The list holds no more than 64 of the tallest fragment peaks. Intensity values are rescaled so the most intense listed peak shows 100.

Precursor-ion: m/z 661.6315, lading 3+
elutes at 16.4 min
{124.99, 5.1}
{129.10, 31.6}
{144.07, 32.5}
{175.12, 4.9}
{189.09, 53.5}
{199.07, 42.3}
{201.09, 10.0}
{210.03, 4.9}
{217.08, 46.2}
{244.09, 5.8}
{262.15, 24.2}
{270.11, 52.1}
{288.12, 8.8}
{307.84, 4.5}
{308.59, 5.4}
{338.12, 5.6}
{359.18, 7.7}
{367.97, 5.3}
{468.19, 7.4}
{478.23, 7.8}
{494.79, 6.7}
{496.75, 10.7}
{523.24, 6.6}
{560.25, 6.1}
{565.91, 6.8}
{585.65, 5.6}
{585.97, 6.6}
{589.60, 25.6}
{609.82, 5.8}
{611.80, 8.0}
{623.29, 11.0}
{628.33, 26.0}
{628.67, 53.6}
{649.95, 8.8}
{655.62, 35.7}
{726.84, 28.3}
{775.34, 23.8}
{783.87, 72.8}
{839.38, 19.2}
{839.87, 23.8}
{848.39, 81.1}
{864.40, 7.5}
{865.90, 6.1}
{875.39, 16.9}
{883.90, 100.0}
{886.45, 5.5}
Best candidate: DTAENETTEKEEKSESR, near certain, 99%
Modifications: none | Theoretical neutral mass: 1981.8712 Da | Matched intensity: 75% | Source protein: Caldesmon (CALD1, Q05682) | Measured neutral mass: 1981.873 Da
Interpreted peaks: 175.12 y1+; 189.09 a2+; 199.07 b2-H2O+; 201.09 int. AE; 217.08 b2+; 244.09 int. EN; 262.15 y2+; 270.11 b3-H2O+; 288.12 b3+; 359.18 y6-H2O++; 478.23 y4+; 496.75 y8++; 560.25 b10++; 589.60 y15+++; 611.80 y10++; 623.29 y16+++; 655.62 prec-H2O+++; 726.84 y12++; 775.34 y13-NH3++; 783.87 y13++; 839.38 y14-H2O++; 839.87 y14-NH3++; 848.39 y14++; 864.40 y7+; 875.39 y15-NH3++; 883.90 y15++

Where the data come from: The sample comes from Homo sapiens. Sample details: strain: HUVEC; material: endothelial cell lysate immunoprecipitate; method: nanoLC-MS/MS Q Exactive, label-free DDA. Fragmentation used: HCD.